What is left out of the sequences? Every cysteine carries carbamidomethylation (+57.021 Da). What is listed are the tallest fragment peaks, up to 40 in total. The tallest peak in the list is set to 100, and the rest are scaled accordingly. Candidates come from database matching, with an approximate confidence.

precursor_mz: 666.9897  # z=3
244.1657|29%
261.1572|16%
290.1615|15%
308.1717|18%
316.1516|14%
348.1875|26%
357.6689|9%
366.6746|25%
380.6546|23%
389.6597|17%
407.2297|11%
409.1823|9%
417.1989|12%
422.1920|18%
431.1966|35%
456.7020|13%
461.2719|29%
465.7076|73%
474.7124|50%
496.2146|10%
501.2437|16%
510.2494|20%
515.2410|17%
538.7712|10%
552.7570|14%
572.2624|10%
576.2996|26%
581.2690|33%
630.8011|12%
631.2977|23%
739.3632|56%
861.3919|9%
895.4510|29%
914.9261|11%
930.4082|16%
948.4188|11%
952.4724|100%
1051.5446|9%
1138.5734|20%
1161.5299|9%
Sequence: GIHGEHTESVGGVYDISNK
How sure: firm
Error: +1.5 ppm; Bond coverage: 14 of 18; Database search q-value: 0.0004; Neutral mass: 1997.947 Da
Annotated peaks:
ion	m/z
y2	261.1572
y3	348.1875
y4	461.2719
y5	576.2996
y6	739.3632
y8	895.4510
y9	952.4724
y10	1051.5446
y11	1138.5734
y17 2+	914.9261
b3	308.1717
b6	631.2977
b6 2+	316.1516
b7 2+	366.6746
b8	861.3919
b8 2+	431.1966
b9	948.4188
b9 2+	474.7124
b11 2+	552.7570
b12	1161.5299
b12 2+	581.2690
b13 2+	630.8011
b3-H2O	290.1615
b7-H2O 2+	357.6689
b8-H2O 2+	422.1920
b9-H2O	930.4082
b9-H2O 2+	465.7076
b10-H2O 2+	515.2410
b12-H2O 2+	572.2624
internal-TESV	417.1989

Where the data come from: Protease for the digest: trypsin. Peptides were fragmented with HCD and the spectra were recorded on LTQ Orbitrap Velos.